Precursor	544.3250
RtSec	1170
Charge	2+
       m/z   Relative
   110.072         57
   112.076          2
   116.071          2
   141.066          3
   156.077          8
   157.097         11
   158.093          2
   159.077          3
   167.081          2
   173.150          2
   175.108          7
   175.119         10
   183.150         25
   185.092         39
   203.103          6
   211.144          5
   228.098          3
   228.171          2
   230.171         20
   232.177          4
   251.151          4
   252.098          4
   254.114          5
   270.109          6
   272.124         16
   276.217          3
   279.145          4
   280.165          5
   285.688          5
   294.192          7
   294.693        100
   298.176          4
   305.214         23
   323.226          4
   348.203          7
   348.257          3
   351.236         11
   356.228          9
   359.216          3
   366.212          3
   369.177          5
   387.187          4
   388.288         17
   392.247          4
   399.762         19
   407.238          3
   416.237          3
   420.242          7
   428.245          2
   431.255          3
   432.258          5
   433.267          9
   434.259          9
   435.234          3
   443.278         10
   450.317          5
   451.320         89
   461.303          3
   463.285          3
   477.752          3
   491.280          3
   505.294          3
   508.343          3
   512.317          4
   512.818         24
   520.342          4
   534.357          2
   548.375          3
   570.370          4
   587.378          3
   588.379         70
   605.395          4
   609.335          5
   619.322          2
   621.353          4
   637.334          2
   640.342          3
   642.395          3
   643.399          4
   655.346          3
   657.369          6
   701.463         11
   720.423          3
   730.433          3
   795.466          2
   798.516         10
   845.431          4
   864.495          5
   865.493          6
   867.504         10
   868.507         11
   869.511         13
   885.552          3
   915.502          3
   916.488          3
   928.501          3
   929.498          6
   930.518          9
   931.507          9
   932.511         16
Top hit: TTSPIHK(tmtpro)
Reliability: highly likely
PTMs: a TMTpro tag on K7 | Error: -0.3 ppm | Backbone bonds with an ion: 5 of 6 | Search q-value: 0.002 | Protein's organism: Arabidopsis thaliana | Measured neutral mass: 1086.635 Da
Fragment assignments:
110.072,H immonium
175.108,a2
185.092,b2-H2O
203.103,b2
272.124,b3-H2O
280.165,int. SPI-H2O
298.176,int. SPI
305.214,whole tag
348.203,int. PIH
369.177,b4-H2O
387.187,b4
399.762,y4 2+
435.234,int. SPIH
443.278,y5 2+
451.320,y1
570.370,y2-H2O
588.379,y2
609.335,a6
619.322,b6-H2O
637.334,b6
701.463,y3
798.516,y4
885.552,y5

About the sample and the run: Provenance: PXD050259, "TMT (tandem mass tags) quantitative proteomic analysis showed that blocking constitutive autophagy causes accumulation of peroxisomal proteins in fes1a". Source species: Arabidopsis thaliana. Experimental condition: material: seedlings; medium: MS solid medium. Proteins were digested with trypsin. Data were collected with HCD fragmentation on Q Exactive HF.